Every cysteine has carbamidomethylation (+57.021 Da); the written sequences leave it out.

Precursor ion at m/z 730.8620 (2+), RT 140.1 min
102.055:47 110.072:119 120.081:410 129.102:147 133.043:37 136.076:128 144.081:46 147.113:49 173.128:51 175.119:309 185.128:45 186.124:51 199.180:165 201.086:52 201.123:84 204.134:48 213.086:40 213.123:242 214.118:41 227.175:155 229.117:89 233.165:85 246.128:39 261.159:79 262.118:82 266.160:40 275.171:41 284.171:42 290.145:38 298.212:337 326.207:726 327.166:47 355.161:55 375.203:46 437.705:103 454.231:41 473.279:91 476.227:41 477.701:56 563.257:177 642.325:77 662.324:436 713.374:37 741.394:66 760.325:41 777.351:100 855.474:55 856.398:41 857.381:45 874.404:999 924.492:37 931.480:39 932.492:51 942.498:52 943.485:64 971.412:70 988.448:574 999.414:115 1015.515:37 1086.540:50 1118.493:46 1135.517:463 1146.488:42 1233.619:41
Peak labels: 874.40 [y7], 326.21 [b3], 988.45 [y8], 1135.52 [y9], 662.32 [y5], 120.08 [imm. F], 298.21 [a3], 175.12 [y1], 213.12 [b2], 563.26 [y4], 437.71 [y7++], 777.35 [y6], 473.28 [b4], 233.17 [int(LF-CO)], 262.12 [int(FN)], 261.16 [int(LF)], 971.41 [y8-NH3], 375.20 [int(LFN)], 1118.49 [y9-NH3], 857.38 [y7-NH3], 185.13 [a2], 856.40 [y7-H2O], 760.33 [y6-NH3], 476.23 [y3], 213.09 [int(PD)], 290.15 [y2]
Candidates:
1) (+27.99)-LALFNPDVSWDR (0.90)
Modifications: formylation on the N-terminus
Molecular formula: C67H97N17O20
Error: -0.1 ppm
Protein: Cytochrome c oxidase subunit NDUFA4 (Ndufa4, Q62425)
Protein positions: 36-47
Protein's organism: Mus musculus
Observed mass: 1459.709 Da
Order not fixed by the main ion series: L1-A2

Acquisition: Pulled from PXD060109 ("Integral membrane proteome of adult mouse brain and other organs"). Derived from Mus musculus. Recorded for this sample: genotype: wild type; material: heart; extract: integral membrane fraction (carbonate-extracted); time: adult. Digestion was done with trypsin.